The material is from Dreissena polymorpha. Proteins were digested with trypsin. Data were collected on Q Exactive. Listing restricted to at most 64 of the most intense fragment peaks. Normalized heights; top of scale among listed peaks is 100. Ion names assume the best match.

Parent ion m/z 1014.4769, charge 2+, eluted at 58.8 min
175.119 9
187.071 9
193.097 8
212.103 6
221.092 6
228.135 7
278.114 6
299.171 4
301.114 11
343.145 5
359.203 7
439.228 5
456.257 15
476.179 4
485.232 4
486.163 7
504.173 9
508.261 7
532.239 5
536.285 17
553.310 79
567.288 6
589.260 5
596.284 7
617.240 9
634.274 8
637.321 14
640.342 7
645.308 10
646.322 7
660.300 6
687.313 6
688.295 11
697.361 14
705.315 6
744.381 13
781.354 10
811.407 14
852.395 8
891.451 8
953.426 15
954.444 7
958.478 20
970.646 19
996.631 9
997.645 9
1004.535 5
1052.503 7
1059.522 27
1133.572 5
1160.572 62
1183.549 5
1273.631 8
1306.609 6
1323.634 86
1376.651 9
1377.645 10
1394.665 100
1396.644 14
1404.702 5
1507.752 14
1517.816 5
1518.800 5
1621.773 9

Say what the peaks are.
175.119 [y1], 359.203 [y3], 456.257 [y4], 553.310 [y5], 640.342 [y6], 697.361 [y7], 811.407 [y8], 958.478 [y9], 1059.522 [y10], 1160.572 [y11], 1323.634 [y12], 1394.665 [y13], 1507.752 [y14], 221.092 [b2], 278.114 [b3], 705.315 [b7], 439.228 [y4-NH3], 536.285 [y5-NH3], 1306.609 [y12-NH3], 1376.651 [y13-H2O], 1377.645 [y13-NH3], 504.173 [b5-NH3], 687.313 [b7-H2O], 688.295 [b7-NH3], 193.097 [a2], 187.071 [int GE], 228.135 [int NL], 299.171 [int NLA], 301.114 [int GEN]

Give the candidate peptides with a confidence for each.
1) GYGENLAYTTFNGSPPPSR	very strong

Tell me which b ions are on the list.
b2, b3 and b7.